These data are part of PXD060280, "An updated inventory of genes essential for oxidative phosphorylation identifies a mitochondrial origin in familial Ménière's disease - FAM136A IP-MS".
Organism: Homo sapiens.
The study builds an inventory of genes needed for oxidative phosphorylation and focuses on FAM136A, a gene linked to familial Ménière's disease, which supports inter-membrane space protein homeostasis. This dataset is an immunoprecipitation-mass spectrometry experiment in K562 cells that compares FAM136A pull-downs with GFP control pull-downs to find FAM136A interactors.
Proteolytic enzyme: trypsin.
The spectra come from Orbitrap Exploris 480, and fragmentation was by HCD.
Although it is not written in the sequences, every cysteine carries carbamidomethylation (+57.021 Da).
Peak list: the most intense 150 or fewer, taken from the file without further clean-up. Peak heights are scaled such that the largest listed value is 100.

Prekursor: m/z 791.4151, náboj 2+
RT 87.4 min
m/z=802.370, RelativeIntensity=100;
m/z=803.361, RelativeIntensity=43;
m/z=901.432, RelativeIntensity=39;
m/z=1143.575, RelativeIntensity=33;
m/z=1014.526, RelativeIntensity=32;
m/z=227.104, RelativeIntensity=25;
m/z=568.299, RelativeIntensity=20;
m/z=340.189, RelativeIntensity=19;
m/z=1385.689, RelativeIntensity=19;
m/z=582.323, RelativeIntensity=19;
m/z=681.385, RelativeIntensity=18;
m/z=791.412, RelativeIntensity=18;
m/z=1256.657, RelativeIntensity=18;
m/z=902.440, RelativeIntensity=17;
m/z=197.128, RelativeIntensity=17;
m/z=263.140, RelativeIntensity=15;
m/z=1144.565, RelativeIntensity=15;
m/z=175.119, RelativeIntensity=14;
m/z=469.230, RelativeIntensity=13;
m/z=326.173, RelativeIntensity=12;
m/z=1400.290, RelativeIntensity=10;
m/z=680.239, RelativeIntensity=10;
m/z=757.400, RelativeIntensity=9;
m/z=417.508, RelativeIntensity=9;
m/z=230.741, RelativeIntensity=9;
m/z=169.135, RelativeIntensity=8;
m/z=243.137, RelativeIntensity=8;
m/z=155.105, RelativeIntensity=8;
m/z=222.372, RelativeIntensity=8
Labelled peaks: 175.119: y1, 802.370: y7, 901.432: y8, 1014.526: y9, 1143.575: y10, 1256.657: y11, 1385.689: y12, 197.128: b2, 326.173: b3, 568.299: b5, 681.385: b6, 169.135: a2, 791.412: p(2+), 227.104: internal-PQ[+0.9840], 340.189: internal-PQ[+0.9840]L, 469.230: internal-PQ[+0.9840]LE, 902.440: y8+i
Interpretation: VPQ[+0.9840]LEIVPNSAEER (confidence 0.99)
Calculated mass: 1580.8046 Da
Precursor mass error: +7.0 ppm
Bonds covered: 7 of 13
Neutral mass: 1580.816 Da